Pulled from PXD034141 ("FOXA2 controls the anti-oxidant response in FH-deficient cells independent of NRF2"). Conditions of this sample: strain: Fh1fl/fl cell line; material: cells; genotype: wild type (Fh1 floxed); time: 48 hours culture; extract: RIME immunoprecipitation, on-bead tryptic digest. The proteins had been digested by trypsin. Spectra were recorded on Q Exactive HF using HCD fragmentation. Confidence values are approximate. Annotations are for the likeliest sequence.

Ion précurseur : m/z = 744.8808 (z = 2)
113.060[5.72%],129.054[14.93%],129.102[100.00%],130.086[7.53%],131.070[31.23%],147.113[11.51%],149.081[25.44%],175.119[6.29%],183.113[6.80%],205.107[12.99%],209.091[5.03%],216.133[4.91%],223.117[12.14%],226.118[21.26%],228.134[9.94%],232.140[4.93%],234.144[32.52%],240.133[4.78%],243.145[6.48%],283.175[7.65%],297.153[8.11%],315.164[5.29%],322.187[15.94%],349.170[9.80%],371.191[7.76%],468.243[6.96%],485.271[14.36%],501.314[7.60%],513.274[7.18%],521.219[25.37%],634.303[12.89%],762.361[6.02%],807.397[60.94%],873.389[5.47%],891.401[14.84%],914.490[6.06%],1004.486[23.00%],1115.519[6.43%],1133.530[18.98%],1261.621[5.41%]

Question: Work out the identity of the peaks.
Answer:
- 129.102: y1-H2O+
- 130.086: y1-NH3+
- 147.113: y1+
- 216.133: y2-H2O+
- 228.134: b2+
- 234.144: y2+
- 349.170: y3+
- 371.191: int. LEQ
- 468.243: b4-NH3+
- 485.271: b4+
- 521.219: y5+
- 634.303: y6+
- 762.361: y7+
- 873.389: y8-H2O+
- 891.401: y8+
- 1004.486: y9+
- 1115.519: y10-H2O+
- 1133.530: y10+
- 1261.621: y11+

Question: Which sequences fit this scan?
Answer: LNKELEQIGDDSK
How sure: 99%

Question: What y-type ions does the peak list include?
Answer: y1, y2, y3, y5, y6, y7, y8, y9, y10 and y11.

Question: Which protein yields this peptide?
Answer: Cingulin (Cgn, P59242), residues 842 to 854.

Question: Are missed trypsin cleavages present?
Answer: 1 (after K3).

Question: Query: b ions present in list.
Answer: b2 and b4.